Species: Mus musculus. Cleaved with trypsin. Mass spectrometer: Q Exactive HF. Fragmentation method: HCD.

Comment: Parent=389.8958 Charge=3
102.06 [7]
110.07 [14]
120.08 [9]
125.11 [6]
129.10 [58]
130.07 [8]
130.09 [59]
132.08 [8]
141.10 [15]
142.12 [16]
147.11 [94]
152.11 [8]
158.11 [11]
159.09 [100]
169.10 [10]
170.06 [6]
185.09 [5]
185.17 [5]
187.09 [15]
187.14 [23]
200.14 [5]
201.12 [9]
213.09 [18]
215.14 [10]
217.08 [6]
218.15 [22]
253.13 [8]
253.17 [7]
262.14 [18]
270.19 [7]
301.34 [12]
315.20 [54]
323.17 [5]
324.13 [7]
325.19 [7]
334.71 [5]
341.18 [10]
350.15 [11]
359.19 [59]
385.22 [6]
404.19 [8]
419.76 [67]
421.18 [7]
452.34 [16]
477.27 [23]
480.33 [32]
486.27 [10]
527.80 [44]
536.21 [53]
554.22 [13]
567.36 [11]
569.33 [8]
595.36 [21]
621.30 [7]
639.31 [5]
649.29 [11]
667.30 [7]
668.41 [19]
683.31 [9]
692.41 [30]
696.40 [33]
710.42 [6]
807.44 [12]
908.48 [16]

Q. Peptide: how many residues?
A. The peptide has 10 residues.

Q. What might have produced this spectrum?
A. LTDIRPIPDK (very high)

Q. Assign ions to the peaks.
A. {"129.10": "y1-H2O", "130.09": "y1-NH3", "147.11": "y1", "187.14": "a2", "215.14": "b2", "262.14": "y2", "341.18": "y3-H2O", "359.19": "y3", "385.22": "int(DIR)", "419.76": "y7++", "477.27": "y8++", "480.33": "int(IRPI)", "486.27": "int(TDIR)", "527.80": "y9++", "569.33": "y5", "668.41": "a6", "696.40": "b6"}

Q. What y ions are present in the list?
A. y1, y2, y3, y5, y7, y8 and y9.

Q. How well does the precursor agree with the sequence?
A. The error is -0.3 ppm relative to the theoretical m/z of 389.8959.

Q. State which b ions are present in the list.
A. b2 and b6.